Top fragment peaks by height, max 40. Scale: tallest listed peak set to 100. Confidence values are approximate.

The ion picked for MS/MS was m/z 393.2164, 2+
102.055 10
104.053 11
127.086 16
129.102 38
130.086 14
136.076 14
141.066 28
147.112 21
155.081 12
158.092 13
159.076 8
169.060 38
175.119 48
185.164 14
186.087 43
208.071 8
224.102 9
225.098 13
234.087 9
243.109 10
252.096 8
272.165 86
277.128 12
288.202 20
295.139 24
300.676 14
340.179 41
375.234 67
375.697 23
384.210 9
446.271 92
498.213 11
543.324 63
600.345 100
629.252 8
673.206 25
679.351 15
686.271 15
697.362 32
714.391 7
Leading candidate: ANGPASLR
ID confidence: very high, 99%
Not ruled out: -
Molecular formula: C32H56N12O11; Mass error: -1.1 ppm; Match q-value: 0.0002; Order taken from the database: none
Identified fragments: 127.09 = int GP-CO, 141.07 = int AS-H2O, 155.08 = int GP, 158.09 = a2, 159.08 = int AS, 169.06 = b2-NH3, 175.12 = y1, 186.09 = b2, 225.10 = b3-H2O, 243.11 = b3, 272.17 = y5(2+), 288.20 = y2, 300.68 = y6(2+), 375.23 = y3, 384.21 = precursor-H2O(2+), 446.27 = y4, 543.32 = y5, 600.35 = y6, 697.36 = y7-NH3, 714.39 = y7

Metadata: Organism of origin: Marchantia polymorpha. Sample details: run type: fraction series; material: thallus with rhizoids; pooled conditions: Tak-1, Tak-2, Mpfer-1, Mpmri-1; extract: strong cation exchange fractionation; fraction: SCX fraction 7. Peptides were generated by digestion with trypsin. Fragment spectra were generated by HCD and measured on Q Exactive Plus.